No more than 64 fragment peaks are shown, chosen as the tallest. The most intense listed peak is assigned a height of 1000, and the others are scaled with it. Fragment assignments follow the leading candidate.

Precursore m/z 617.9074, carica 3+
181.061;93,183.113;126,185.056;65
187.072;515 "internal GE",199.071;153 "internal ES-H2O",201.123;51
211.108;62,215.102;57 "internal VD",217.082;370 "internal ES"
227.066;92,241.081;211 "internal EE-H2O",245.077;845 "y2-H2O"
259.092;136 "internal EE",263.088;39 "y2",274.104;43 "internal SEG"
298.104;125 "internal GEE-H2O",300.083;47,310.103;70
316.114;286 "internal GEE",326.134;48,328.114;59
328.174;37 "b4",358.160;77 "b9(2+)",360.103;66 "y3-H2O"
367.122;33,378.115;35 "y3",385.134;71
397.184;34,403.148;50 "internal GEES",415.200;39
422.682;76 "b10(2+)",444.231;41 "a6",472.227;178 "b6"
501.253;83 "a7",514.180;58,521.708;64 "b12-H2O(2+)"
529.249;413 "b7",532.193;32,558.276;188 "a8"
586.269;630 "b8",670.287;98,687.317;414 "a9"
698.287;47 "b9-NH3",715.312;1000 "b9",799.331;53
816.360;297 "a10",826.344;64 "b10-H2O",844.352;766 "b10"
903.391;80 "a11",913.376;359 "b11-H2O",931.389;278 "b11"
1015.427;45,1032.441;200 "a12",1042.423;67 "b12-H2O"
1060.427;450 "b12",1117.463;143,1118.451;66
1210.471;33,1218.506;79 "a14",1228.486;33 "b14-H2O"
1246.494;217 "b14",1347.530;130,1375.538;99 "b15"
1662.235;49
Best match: RGGGSGGGEESEGEEVDED
Conf.: almost certain
Formula: C69H106N22O38 | Mass error: -1.9 ppm | Cleavages seen: 12 of 18 | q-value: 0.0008 | Source protein: Transcriptional regulator protein Pur-beta (PURB, Q96QR8) | Organism: Homo sapiens | Measured neutral mass: 1850.700 Da

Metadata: Species sampled: Homo sapiens. Sample details: strain: Jurkat Flp-In T-REx; material: GFP-trap immunoprecipitate from cell lysate. Enzyme used for proteolysis: trypsin. Acquired on Q Exactive. Fragment m/z values are singly charged equivalents where a charge could be assigned, and as recorded otherwise.